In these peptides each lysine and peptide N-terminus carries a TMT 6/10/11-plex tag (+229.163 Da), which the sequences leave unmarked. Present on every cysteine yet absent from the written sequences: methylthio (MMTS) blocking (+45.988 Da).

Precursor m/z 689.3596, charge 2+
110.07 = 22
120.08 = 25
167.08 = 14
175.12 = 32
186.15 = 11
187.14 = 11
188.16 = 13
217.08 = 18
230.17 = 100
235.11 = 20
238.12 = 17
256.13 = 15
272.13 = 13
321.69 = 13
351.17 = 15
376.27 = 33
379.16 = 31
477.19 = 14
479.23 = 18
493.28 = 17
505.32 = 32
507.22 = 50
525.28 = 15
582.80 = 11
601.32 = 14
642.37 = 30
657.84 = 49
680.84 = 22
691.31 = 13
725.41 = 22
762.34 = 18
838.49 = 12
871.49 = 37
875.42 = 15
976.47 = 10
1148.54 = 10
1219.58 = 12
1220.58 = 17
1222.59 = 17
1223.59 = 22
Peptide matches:
* CQPSAITLNR	99%
Theoretical neutral mass: 1376.7107 Da | Cleavages seen: 7 of 9 | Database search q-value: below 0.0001 | Observed mass: 1376.705 Da | Residues the ladder does not order: P3-S4, L8-N9
Peak annotations: 175.12 y1 | 230.17 whole tag | 238.12 PSA-H2O internal | 256.13 PSA internal | 272.13 y2-NH3 | 351.17 a1 | 379.16 b1 | 479.23 a2 | 507.22 b2 | 680.84 parent-NH3²⁺ | 691.31 b4 | 762.34 b5 | 871.49 y8 | 875.42 b6 | 976.47 b7

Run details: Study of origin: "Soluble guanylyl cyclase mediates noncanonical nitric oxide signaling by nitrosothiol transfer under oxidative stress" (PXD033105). The study covers Mus musculus and Rattus norvegicus. Proteins were proteolysed with trypsin. Acquired on Q Exactive HF.